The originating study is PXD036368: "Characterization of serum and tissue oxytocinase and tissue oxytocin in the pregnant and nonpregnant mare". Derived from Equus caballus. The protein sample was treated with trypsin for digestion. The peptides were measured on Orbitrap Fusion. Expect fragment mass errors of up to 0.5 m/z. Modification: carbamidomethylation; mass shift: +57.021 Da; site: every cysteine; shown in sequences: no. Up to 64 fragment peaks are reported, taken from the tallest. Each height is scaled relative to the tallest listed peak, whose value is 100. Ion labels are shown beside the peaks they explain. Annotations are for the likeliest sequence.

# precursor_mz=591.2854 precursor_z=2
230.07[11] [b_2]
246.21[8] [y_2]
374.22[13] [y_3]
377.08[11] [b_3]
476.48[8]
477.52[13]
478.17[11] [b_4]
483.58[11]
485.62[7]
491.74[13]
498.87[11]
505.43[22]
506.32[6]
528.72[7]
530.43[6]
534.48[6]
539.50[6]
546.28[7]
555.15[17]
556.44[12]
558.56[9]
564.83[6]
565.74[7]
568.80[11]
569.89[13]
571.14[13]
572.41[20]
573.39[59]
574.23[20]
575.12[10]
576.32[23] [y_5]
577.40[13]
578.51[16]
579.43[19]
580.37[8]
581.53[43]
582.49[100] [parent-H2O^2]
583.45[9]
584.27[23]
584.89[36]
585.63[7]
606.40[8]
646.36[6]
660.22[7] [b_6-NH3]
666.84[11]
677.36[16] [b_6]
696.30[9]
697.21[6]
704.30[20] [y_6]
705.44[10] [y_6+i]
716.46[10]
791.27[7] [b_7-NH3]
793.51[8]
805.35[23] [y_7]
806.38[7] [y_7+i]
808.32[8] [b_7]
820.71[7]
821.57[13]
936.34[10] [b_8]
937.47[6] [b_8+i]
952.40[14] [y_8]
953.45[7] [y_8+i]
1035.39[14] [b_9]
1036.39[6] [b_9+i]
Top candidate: DNFTQAMQVK
P(correct): 99%
Formula: C50H80N14O17S; Error: +1.3 ppm; Explained intensity: 37%; Cleavages seen: 8 of 9; Source protein: Leucine-rich PPR motif-containing protein, mitochondrial (LRPPRC, F6YN63); Protein positions: 1066-1075; Order not shown by the fragments: D1-N2